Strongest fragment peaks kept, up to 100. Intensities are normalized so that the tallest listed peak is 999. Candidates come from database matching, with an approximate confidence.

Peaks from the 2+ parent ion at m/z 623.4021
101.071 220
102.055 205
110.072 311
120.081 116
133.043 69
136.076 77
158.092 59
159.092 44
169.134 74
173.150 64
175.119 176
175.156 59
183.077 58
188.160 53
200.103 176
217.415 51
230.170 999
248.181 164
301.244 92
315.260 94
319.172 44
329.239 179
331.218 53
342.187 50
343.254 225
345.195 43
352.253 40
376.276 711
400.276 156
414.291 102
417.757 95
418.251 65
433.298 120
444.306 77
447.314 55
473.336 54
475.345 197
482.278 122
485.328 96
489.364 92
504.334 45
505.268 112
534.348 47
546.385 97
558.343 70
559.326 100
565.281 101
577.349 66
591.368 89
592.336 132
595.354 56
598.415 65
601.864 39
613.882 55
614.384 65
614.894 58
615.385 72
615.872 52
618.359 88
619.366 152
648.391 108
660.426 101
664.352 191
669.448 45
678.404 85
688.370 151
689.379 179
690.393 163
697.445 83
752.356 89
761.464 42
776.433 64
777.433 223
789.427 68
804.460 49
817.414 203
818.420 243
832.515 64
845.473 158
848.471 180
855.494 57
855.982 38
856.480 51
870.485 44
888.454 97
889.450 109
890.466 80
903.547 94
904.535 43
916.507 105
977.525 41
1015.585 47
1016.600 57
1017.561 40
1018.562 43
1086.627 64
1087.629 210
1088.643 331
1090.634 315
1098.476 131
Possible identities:
  [+229.1629]-LAAIASNK[+229.1629] [0.99]
Mods: a TMT 6/10/11-plex tag on the N-terminus and a TMT 6/10/11-plex tag on K8
Formula: C50[13C]8H102N12[15N]2O15
Error: +3.1 ppm
Matched intensity: 24%
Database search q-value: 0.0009
From protein: Large ribosomal subunit protein uL13m (Mrpl13, F7FDQ1)
Residues: 31-38
Species: Rattus norvegicus
Neutral mass: 1244.790 Da
Residues whose order the peaks leave open: S6-N7
Assignments: [(230.170, "cleaved tag"), (376.276, "y1+"), (343.254, "b1+"), (648.391, "y4+"), (414.291, "b2+"), (485.328, "b3+"), (315.260, "a1+"), (903.547, "y7+"), (577.349, "y3+"), (598.415, "b4+"), (832.515, "y6+"), (614.894, "prec-NH3++"), (669.448, "b5+"), (761.464, "y5+")]

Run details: Taxonomy: Rattus norvegicus. The sample: material: adenohypophysis; multiplexed conditions: negative control and GnRH (gonadorelin) treated. Enzymatic digestion was performed using trypsin. Acquired on Q Exactive HF with HCD.